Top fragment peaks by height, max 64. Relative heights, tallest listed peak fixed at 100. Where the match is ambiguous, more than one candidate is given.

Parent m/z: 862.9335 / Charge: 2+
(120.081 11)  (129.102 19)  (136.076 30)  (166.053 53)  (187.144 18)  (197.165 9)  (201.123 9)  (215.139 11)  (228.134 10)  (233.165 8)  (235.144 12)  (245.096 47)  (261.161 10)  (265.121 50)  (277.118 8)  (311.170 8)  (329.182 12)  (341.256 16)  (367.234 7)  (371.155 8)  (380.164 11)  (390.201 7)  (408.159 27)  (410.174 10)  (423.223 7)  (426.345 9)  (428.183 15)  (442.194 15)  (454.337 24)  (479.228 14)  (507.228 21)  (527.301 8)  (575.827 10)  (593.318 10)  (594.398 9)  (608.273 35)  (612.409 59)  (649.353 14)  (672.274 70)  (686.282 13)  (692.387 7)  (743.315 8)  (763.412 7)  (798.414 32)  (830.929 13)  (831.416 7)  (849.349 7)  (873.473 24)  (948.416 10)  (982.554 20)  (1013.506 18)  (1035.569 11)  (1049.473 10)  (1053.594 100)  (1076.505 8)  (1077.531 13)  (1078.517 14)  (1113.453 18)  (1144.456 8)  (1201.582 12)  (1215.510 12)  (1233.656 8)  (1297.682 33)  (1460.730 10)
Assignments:
| m/z | ion |
|---|---|
| 593.318 | y5 |
| 692.387 | y6 |
| 763.412 | y7 |
| 1078.517 | y10 |
| 261.161 | b2 |
| 390.201 | b3 |
| 233.165 | a2 |
| 830.929 | parent-CH4SO 2+ |
| 120.081 | immonium F |
Candidate: LFEEKDAEAVIM[+15.9949]GTR
Estimated confidence: 90%
Runners-up: -
PTMs: oxidation on M12
Calculated mass: 1723.8451 Da
Precursor error: +4.3 ppm
Intensity explained: 8%
Backbone bonds with an ion: 6 of 14
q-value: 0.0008
Source protein: Mannose-1-phosphate guanyltransferase (SMACR_06963, A0A8S8ZJ48)

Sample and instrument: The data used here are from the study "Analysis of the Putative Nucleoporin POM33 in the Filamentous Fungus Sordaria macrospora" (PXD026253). The biological source of the sample is Sordaria macrospora. Conditions of this sample: material: mycelium; medium: biomalt maize medium (BMM), liquid; time: 3 days growth; extract: anti-TagRFP-T pulldown, in-gel tryptic digest. Peptides were generated by digestion with trypsin. For these measurements the instrument was Q Exactive HF. Fragments with a clear isotope pattern were recalculated as singly charged ions.